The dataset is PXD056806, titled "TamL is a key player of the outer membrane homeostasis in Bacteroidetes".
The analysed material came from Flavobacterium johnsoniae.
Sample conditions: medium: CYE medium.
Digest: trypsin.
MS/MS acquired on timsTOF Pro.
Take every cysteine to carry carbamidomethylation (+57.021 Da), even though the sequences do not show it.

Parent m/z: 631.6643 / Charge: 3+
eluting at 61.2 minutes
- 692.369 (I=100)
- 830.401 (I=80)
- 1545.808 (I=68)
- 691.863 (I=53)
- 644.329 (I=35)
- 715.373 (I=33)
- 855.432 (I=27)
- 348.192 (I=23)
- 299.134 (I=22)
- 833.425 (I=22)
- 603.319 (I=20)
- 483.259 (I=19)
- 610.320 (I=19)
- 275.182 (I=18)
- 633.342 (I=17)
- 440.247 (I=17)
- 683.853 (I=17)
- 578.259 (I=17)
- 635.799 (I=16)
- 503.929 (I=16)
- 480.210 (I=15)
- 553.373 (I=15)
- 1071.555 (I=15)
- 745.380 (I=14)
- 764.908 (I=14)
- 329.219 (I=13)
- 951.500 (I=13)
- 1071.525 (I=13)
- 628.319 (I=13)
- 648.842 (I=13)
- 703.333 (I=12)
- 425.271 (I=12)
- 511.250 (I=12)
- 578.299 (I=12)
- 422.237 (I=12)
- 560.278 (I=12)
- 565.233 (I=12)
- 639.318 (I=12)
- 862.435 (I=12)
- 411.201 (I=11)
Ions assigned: 644.329 y(6), 715.373 y(7), 830.401 y(8), 1071.555 y(10), 691.863 y(13)++, 1545.808 y(14), 348.192 b(3), 511.250 b(4), 483.259 a(4), 411.201 internal ATHT, 440.247 internal PTLQ
Matches:
* LAYYPTLQLDASATHTK, 0.90
Formula: C86H133N21O27 | Theoretical neutral mass: 1891.9680 Da | Precursor error: +1.6 ppm | Protein's organism: Flavobacterium johnsoniae | Measured neutral mass: 1891.971 Da